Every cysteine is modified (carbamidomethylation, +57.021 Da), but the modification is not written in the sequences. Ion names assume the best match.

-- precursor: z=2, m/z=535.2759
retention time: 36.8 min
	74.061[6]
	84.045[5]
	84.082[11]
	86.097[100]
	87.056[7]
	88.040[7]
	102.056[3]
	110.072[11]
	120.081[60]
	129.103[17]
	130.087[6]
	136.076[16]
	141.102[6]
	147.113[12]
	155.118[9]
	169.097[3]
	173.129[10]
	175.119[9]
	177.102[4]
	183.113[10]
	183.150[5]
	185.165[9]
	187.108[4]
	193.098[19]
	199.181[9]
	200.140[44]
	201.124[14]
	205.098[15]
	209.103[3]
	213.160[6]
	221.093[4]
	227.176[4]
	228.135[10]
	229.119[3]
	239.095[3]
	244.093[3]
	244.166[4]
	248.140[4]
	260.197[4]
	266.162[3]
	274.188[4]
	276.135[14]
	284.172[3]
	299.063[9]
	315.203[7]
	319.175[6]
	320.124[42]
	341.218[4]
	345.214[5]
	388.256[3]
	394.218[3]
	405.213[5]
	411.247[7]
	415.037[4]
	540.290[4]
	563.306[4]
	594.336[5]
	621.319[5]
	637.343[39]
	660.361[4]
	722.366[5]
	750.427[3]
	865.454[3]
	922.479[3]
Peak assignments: 84.045 E-H2O immonium | 86.097 L/I immonium | 88.040 D immonium | 102.056 E immonium | 110.072 H immonium | 120.081 F immonium | 175.119 y1 | 177.102 a2 | 201.124 int(DL-CO) | 205.098 b2 | 229.119 int(DL) | 274.188 y2 | 319.175 y5++ | 320.124 b3 | 394.218 y3-NH3 | 411.247 y3 | 540.290 y4 | 637.343 y5 | 750.427 y6 | 865.454 y7 | 922.479 y8
Call: FGDLPEHVR
Reliability: confident
Error: +1.9 ppm
Explained intensity: 51%
Bond coverage: 8 of 8
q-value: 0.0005
Protein match: C3/C5 convertase (LOC127363596, A0A8C4EH92)
Taxon: Dicentrarchus labrax
Precursor neutral mass: 1068.537 Da

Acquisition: Organism: Dicentrarchus labrax. Conditions of this sample: material: liver; time: 85 days of feeding. The peptides come from proteins digested with trypsin. For these measurements the instrument was Q Exactive.